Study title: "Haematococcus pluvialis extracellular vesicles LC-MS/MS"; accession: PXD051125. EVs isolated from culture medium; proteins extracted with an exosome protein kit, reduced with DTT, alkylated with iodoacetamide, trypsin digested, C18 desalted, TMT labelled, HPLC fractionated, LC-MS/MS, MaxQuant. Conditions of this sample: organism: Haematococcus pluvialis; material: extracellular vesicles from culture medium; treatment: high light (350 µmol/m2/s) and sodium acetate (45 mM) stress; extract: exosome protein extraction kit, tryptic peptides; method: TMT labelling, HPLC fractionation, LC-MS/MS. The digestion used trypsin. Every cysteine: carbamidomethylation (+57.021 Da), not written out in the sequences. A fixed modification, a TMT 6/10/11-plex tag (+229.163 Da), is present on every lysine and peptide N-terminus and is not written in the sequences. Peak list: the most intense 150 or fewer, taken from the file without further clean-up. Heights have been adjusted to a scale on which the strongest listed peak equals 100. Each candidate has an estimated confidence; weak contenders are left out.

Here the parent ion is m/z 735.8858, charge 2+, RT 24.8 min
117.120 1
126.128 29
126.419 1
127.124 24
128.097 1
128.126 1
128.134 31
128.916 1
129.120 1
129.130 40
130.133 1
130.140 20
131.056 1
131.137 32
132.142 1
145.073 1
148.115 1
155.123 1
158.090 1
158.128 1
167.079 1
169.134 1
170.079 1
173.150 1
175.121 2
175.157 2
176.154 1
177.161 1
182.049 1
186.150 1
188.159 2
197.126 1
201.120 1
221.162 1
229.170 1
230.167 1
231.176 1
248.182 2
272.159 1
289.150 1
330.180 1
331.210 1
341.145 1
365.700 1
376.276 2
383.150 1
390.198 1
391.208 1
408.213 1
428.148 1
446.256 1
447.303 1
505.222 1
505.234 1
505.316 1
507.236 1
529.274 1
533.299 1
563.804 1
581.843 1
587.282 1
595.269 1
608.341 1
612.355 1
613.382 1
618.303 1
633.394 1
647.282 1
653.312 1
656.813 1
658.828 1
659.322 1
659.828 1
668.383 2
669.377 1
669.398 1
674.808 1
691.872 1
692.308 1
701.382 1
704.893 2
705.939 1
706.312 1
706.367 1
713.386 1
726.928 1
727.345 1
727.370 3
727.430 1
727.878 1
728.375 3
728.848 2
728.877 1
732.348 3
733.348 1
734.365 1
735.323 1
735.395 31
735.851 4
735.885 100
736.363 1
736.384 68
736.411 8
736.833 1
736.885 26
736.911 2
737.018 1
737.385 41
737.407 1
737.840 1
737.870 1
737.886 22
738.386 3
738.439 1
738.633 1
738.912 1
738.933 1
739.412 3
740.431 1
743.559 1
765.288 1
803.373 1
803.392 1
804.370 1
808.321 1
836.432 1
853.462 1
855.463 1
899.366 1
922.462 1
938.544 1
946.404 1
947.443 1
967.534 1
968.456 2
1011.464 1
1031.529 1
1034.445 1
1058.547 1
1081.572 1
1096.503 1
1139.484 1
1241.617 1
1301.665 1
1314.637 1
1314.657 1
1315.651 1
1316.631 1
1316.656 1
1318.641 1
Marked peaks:
| m/z | ion |
|---|---|
| 126.128 | tag reporter |
| 127.124 | tag reporter |
| 128.126 | tag reporter |
| 128.134 | tag reporter |
| 129.130 | tag reporter |
| 130.133 | tag reporter |
| 130.140 | tag reporter |
| 131.137 | tag reporter |
| 132.142 | tag reporter 13C |
| 230.167 | whole tag |
| 376.276 | y1 |
| 390.198 | b1 |
| 505.222 | b2 |
| 505.316 | y2 |
| 618.303 | b3 |
| 668.383 | y3 |
| 727.370 | precursor-NH3²⁺ |
| 727.878 | precursor-NH3²⁺ 13C |
| 732.348 | b4 |
| 733.348 | b4 13C |
| 735.885 | precursor²⁺ |
| 736.384 | precursor²⁺ 13C |
| 736.885 | precursor²⁺ 13C2 |
| 737.385 | precursor²⁺ 13C3 |
| 739.412 | y4 |
| 803.392 | b5 |
| 836.432 | y5-NH3 |
| 853.462 | y5 |
| 1081.572 | y7 |
Possible identities:
1. CDLNAYEK, 98%
Modifications: only the fixed ones
Molecular formula: C58[13C]8H105N13[15N]2O20S
Calculated mass: 1469.7590 Da
Mass error: -1.3 ppm
Cleavages seen: 7 of 7
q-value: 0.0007
Order not shown by the fragments: none